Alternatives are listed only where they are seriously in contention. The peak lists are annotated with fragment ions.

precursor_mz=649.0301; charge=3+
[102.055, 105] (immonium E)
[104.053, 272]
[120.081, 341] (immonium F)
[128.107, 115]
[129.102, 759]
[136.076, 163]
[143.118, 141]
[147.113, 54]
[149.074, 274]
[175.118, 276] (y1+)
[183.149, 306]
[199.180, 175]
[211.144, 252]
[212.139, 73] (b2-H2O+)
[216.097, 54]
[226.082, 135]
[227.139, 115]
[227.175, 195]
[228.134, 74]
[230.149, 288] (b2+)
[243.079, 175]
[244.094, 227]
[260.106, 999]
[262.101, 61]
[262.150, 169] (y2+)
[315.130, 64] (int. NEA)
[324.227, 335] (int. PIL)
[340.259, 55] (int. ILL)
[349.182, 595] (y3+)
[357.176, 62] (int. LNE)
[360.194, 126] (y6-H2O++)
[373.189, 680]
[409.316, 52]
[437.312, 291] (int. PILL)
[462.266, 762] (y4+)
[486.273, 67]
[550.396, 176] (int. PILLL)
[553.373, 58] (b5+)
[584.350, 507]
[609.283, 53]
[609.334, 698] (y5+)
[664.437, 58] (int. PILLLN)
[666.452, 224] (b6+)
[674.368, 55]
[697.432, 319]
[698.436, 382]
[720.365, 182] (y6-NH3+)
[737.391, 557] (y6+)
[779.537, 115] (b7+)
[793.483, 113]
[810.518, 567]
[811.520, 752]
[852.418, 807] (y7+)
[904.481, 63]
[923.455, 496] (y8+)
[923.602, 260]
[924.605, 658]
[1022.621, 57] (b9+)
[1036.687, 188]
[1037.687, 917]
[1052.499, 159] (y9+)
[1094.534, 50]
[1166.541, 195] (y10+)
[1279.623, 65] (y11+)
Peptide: TKPILLLNEADQFLSSR
Posterior probability: 99%
Could also be: nothing close
PTMs: none
Formula: C87H145N23O27
Theoretical neutral mass: 1944.0680 Da
Error: +0.2 ppm
Matched intensity: 42%
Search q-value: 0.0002
Protein: Aaa family atpase (NAMH_1424, B9L628)

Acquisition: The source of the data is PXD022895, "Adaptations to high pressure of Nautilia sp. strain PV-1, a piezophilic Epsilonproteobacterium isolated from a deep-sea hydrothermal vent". Taxonomy: Nautilia sp. PV-1. Sample details: strain: PV-1; material: cells; genome: NZ_CP026530. enzyme=trypsin. MS/MS acquired on Q Exactive HF.